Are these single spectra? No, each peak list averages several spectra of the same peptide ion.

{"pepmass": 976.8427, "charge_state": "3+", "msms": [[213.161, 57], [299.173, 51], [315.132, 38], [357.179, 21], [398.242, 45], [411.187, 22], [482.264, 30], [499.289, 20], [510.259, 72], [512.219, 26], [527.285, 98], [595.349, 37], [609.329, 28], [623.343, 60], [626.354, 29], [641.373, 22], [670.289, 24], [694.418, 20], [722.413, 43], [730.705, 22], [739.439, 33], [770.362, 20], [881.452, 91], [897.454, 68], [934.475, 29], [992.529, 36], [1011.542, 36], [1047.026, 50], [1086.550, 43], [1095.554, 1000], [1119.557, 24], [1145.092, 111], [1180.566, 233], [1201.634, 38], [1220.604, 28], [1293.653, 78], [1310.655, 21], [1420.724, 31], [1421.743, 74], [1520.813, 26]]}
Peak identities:
y21(2+)	1095.554
y11	1180.566
y22(2+)	1145.092
b5	527.285
y8	881.452
y12	1293.653
y13	1421.743
b5-NH3	510.259
b6-NH3	623.343
b2	213.161
NAL internal	299.173
y20(2+)	1047.026
NALV internal	398.242
y21-H2O(2+)	1086.550
b7-NH3	722.413
ENA internal	315.132
y23(2+)	1201.634
b7	739.439
PPMGE internal	512.219
y14	1520.813
LEN internal	357.179
a5	499.289
Best candidate: VLENALVPPMGESAVKLPSDAGSNITYR [strong, 90%]
Modified residues: none; Formula: C128H210N34O42S; Bonds covered: 10 of 27; Order taken from the database: V1-L2, E3-A5, P9-A14, P18-D20, A21-R28

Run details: Biological source: Escherichia coli. Ion dissociation was performed by HCD.